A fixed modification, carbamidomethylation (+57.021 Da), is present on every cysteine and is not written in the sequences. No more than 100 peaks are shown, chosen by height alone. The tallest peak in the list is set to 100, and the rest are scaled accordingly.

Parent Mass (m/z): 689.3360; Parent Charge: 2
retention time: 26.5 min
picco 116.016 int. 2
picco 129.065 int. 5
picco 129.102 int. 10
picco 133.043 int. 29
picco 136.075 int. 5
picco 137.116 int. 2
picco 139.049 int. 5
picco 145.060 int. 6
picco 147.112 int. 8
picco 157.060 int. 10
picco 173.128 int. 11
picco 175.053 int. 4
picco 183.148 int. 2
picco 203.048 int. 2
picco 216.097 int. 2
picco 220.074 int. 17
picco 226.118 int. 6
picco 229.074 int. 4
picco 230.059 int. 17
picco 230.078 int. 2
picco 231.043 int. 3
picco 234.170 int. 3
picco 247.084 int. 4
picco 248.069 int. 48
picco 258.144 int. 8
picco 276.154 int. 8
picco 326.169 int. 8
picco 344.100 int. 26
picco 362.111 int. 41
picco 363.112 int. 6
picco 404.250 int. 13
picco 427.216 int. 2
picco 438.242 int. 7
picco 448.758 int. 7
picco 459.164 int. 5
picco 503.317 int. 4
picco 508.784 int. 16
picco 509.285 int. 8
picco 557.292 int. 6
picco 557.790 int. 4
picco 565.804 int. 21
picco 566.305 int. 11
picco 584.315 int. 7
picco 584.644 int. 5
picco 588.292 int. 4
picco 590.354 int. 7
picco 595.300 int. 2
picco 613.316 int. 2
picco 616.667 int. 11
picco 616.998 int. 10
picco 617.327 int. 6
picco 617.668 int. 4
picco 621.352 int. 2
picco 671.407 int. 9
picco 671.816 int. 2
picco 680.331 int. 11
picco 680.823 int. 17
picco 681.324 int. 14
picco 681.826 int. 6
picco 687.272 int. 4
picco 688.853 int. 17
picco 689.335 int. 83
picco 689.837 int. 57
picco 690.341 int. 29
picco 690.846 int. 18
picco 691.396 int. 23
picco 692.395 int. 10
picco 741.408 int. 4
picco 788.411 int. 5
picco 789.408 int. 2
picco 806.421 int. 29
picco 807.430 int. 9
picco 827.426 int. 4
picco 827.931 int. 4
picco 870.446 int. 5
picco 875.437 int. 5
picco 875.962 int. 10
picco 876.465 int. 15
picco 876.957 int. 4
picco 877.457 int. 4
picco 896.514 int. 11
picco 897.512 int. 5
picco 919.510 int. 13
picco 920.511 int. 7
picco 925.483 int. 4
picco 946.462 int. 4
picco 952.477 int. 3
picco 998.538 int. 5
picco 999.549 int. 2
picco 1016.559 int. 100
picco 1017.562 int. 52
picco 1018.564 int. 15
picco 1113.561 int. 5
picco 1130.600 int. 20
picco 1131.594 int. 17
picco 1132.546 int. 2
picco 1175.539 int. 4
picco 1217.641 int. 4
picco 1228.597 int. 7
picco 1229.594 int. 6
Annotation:
147.11  y1 +K
276.15  y2 +E
404.25  y3 +K
503.32  y4 +V
590.35  y5 +S
691.40  y6 +T
806.42  y7 +D
919.51  y8 +L
1016.56  y9 +P
508.78  y9++
1130.60  y10 +N
565.80  y10++
1217.64  y11 +S
248.07  b2 +CS
362.11  b3 +N
459.16  b4 +P
687.27  b6 +LD
129.10  y1-H2O
258.14  y2-H2O
788.41  y7-H2O
557.29  y10-NH3++
230.06  b2-H2O
344.10  b3-H2O
133.04  a1
220.07  a2
680.33  p-H2O++
680.82  p-NH3++
689.34  p++
326.17  int. PLD
427.22  int. PLDT
613.32  int. PLDTSV
363.11  b3 isotope
509.29  y9++ isotope
557.79  y10-NH3++ isotope
566.31  y10++ isotope
681.32  p-NH3++ isotope
681.83  p-NH3++ 2nd isotope
689.84  p++ isotope
690.34  p++ 2nd isotope
690.85  p++ 3rd isotope
692.40  y6 isotope
789.41  y7-H2O isotope
807.43  y7 isotope
920.51  y8 isotope
1017.56  y9 isotope
1018.56  y9 2nd isotope
1131.59  y10 isotope
Matches:
1. CSNPLDTSVKEK | high
Mass error: -2.3 ppm
Matched intensity: 75%
Bonds covered: 11 of 11
Precursor neutral mass: 1376.657 Da
Order not fixed by the main ion series: none

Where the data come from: Species sampled: Homo sapiens. Peptides were produced with trypsin as the protease. Fragmentation mode: HCD.